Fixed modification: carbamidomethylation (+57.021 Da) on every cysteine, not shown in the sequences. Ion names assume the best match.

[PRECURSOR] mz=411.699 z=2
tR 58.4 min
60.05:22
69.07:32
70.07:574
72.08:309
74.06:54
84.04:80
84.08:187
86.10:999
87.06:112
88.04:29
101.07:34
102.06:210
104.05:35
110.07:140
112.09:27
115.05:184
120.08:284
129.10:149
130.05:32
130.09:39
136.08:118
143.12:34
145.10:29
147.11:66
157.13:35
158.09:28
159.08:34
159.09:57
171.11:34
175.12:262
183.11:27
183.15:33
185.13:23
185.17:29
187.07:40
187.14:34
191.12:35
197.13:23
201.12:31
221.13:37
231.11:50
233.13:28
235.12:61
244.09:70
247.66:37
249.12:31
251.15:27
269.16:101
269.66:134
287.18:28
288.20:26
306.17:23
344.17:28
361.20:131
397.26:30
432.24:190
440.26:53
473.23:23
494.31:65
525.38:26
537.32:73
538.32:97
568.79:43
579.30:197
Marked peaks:
| m/z | ion |
|---|---|
| 175.12 | y1 +R |
| 361.20 | y2 +W |
| 432.24 | y3 +A |
| 579.30 | y4 +F |
| 115.05 | b2 +GG |
| 244.09 | b3 +E |
| 158.09 | y1-NH3 |
| 344.17 | y2-NH3 |
| 87.06 | a2 |
| 84.04 | immonium E-H2O |
| 102.06 | immonium E |
| 112.09 | immonium R-NH3 |
| 120.08 | immonium F |
| 159.09 | immonium W |
Likeliest peptide: GGEFAWR (0.99)
Modified residues: none | Monoisotopic mass: 821.3820 Da | Intensity explained: 30% | Cleavages seen: 5 of 6 | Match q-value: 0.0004 | Measured neutral mass: 821.383 Da

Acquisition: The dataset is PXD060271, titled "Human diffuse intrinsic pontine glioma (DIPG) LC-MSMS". Species of origin: Homo sapiens. Recorded for this sample: material: cells; extract: anti-Flag immunoprecipitation. Peptides were generated by digestion with trypsin. Note that the data were acquired on Q Exactive HF with HCD fragmentation.